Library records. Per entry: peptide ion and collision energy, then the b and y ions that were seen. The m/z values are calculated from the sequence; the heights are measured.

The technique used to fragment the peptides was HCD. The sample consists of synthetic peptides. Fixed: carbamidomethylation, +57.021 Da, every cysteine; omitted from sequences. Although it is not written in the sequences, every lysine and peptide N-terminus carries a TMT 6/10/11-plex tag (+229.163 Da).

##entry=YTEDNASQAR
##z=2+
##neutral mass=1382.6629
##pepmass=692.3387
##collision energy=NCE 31
175.119;28.00 y1
246.156;6.00 y2
393.234;29.00 b1
461.247;5.00 y4
494.281;11.00 b2
532.284;8.00 y5
623.324;16.00 b3
646.327;100.00 y6
738.351;89.01 b4
761.354;21.00 y7
852.394;32.01 b5
890.396;24.00 y8
923.431;33.01 b6
991.444;73.00 y9
1010.463;26.00 b7
1138.521;27.00 b8
1209.558;34.01 b9

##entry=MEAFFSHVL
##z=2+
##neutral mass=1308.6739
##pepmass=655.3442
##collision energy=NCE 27
231.170;3.00 y2
368.229;6.00 y3
455.261;2.00 y4
540.263;100.00 b7 2+
561.290;2.00 b3
589.797;85.01 b8 2+
708.359;5.00 b4
855.427;6.00 b5
942.459;23.00 b6
1079.518;2.00 b7

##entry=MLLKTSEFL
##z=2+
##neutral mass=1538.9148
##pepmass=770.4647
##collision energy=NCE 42
132.102;3.00 y1
279.170;7.00 y2
361.211;100.00 b1
472.822;26.00 b4 2+
474.295;91.99 b2
523.346;18.99 b5 2+
566.862;24.00 b6 2+
587.379;52.98 b3
631.383;41.99 b7 2+
704.917;8.00 b8 2+
944.637;3.00 b4
953.551;18.01 y6
1066.635;11.00 y7
1179.719;10.00 y8

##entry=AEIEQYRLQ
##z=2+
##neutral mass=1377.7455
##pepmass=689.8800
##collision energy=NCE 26
147.076;13.00 y1
260.160;18.01 y2
301.207;21.00 b1
416.262;6.00 y3
430.250;40.99 b2
543.334;26.00 b3
560.303;100.00 b7 2+
579.325;11.00 y4
616.845;74.02 b8 2+
672.377;62.99 b4
707.383;40.99 y5
800.435;41.99 b5
836.426;22.00 y6
949.510;32.01 y7
963.498;18.01 b6
1078.553;31.01 y8

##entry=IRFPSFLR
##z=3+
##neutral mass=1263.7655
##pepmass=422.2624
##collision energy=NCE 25
175.119;72.02 y1
218.139;2.00 y3 2+
250.181;100.00 b2 2+
288.203;7.00 y2
310.182;47.00 y5 2+
323.716;32.01 b3 2+
343.254;11.00 b1
372.242;1.00 b4 2+
383.716;7.00 y6 2+
415.758;15.00 b5 2+
435.271;28.00 y3
461.767;4.00 y7 2+
489.292;64.01 b6 2+
499.355;2.00 b2
522.303;50.98 y4
545.834;83.98 b7 2+
619.356;87.01 y5
766.425;22.00 y6
830.509;1.00 b5
977.577;9.00 b6

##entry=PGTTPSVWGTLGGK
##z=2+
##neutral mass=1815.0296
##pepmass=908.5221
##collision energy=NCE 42
327.223;6.00 b1
376.276;68.99 y1
384.244;49.00 b2
433.297;42.99 y2
485.292;100.00 b3
490.319;91.02 y3
586.340;74.02 b4
603.403;37.99 y4
704.450;20.00 y5
761.472;54.00 y6
770.425;50.00 b6
869.493;22.00 b7
947.551;39.99 y7
1046.620;7.00 y8
1055.572;6.00 b8
1112.594;6.00 b9
1213.641;4.00 b10
1230.704;15.00 y10

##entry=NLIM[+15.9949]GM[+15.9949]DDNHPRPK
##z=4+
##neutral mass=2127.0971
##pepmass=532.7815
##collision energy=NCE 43
315.218;1.00 y3 2+
344.213;89.01 b1
363.745;21.00 y4 2+
376.276;5.00 y1
432.274;10.00 y5 2+
457.297;100.00 b2
473.328;22.00 y2
489.296;32.01 y6 2+
546.809;13.00 y7 2+
570.381;25.00 b3
604.323;12.00 y8 2+
706.351;1.00 y10 2+
717.417;1.00 b4
726.482;5.00 y4
774.438;2.00 b5

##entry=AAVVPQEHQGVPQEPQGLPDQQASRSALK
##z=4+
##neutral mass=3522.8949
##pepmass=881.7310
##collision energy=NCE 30
376.276;2.63 y1
471.313;5.26 b3
531.301;13.16 b8 2+
570.381;18.42 b4
595.330;23.68 b9 2+
609.362;13.16 y9 2+
623.841;39.48 b10 2+
673.375;92.09 b11 2+
715.402;7.89 y11 2+
727.060;10.53 y18 3+
785.931;2.63 b13 2+
795.493;2.63 b6
800.454;2.63 y13 2+
850.452;13.16 b14 2+
867.463;2.63 y22 3+
913.010;36.84 y15 2+
924.535;10.53 b7
977.531;7.89 y16 2+
1061.594;5.26 b8
1090.087;100.00 y18 2+
1168.132;13.16 y20 2+
1217.716;5.26 y9
1232.161;2.63 y21 2+
1345.743;5.26 b11
1429.796;5.26 y11

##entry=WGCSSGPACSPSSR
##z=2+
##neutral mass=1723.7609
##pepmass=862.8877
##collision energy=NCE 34
175.119;54.98 y1
262.151;11.00 y2
349.183;4.00 y3
416.250;100.00 b1
446.236;52.00 y4
473.271;29.00 b2
533.268;35.01 y5
633.302;35.01 b3
693.298;23.00 y6
720.334;28.00 b4
807.366;40.99 b5
861.388;25.00 y8
864.387;50.98 b6
918.410;39.99 y9
1005.442;26.00 y10
1032.477;30.00 b8
1092.474;26.00 y11
1192.508;29.00 b9
1252.505;15.00 y12
1279.540;29.00 b10
1309.526;60.99 y13
1550.656;8.00 b13